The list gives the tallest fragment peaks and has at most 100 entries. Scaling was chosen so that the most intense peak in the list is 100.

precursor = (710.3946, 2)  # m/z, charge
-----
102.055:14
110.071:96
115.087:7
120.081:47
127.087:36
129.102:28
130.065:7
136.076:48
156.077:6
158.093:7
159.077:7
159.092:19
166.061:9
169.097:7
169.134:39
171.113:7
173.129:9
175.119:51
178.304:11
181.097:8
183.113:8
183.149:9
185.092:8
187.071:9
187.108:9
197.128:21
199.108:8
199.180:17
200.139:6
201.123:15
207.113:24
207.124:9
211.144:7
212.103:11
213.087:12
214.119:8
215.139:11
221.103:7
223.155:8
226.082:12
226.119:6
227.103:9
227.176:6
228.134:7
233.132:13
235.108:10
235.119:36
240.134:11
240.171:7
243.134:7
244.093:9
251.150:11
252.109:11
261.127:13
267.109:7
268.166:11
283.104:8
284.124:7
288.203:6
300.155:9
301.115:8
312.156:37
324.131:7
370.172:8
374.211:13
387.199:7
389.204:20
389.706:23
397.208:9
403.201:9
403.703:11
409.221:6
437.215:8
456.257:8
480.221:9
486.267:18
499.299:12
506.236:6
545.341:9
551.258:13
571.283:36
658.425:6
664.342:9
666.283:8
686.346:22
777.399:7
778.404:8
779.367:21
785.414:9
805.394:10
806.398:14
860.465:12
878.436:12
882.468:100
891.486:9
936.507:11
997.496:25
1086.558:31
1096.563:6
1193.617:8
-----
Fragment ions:
- 882.468: y8
- 175.119: y1
- 997.496: y9
- 686.346: y6
- 486.267: y4
- 199.180: a2
- 102.055: E immonium
- 785.414: y7
- 370.172: y3-NH3
- 1193.617: y11
- 158.093: y1-NH3
- 387.199: y3
- 1096.563: y10
- 227.176: b2
Candidate: LLPVDPVAEVPDR
How sure: 0.99
Modifications: none
Elemental formula: C64H106N16O20
Calculated mass: 1418.7769 Da
Matched intensity: 20%
Cleavages seen: 9 of 12
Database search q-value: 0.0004
Source protein: Dumpy (O3P69_017261, A0AAW0TUY6)
Position in protein: 4465-4477
Protein's organism: Scylla paramamosain
Stretches of unproven order: A8-E9, P11-D12

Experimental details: organism=Scylla paramamosain. The proteins were cleaved with trypsin. Instrument used: Orbitrap Fusion Lumos. Fragmentation used: HCD.